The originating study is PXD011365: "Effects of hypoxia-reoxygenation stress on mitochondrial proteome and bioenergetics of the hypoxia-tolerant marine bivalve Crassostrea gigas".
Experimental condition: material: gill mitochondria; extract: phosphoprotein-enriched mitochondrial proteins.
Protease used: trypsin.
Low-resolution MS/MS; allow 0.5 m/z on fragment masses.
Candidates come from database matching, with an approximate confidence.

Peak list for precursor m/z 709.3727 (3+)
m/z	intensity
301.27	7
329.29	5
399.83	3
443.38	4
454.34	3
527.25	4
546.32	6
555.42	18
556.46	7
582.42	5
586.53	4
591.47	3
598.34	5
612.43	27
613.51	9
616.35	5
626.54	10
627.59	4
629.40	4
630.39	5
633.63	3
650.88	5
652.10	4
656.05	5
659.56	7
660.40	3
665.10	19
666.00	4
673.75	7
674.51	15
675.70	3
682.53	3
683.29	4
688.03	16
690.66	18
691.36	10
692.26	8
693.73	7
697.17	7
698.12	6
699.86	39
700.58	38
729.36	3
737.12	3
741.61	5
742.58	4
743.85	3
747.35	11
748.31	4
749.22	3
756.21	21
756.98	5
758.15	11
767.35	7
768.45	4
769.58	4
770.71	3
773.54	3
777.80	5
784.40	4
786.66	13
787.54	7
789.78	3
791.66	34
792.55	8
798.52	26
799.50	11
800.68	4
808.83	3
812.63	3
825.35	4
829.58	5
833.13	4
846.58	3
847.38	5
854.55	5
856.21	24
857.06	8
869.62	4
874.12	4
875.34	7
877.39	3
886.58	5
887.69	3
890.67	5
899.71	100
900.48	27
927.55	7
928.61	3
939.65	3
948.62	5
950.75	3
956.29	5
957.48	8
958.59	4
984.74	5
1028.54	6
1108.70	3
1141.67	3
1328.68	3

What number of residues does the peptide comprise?
The peptide is 20 residues long.

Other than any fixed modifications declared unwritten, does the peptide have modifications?
None.

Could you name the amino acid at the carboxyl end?
It is arginine (R).

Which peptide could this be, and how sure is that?
TGGISEAMKPNIEWGPALVR (99%)

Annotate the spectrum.
329.29 is b4; 555.42 is y5; 556.46 is y5 isotope; 598.34 is b7-18; 612.43 is y6; 613.51 is y6 isotope; 616.35 is b7; 626.54 is y11^2+; 665.10 is b13^2+; 690.66 is y12^2+; 747.35 is b8; 748.31 is b8 isotope; 756.21 is y13^2+; 758.15 is b14^2+; 786.66 is b15^2+; 791.66 is y14^2+; 798.52 is y7; 799.50 is y7 isotope; 856.21 is y15^2+; 875.34 is b9; 899.71 is y16^2+; 927.55 is y8; 928.61 is y8 isotope; 1328.68 is b13

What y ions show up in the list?
y5, y6, y7, y8, y11, y12, y13, y14, y15 and y16.

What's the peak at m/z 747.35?
The signal at m/z 747.35 is annotated b8: the first 8 residues (TGGISEAM), charge 1+.

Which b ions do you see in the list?
b4, b7, b8, b9, b13, b14 and b15.

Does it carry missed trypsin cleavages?
Zero.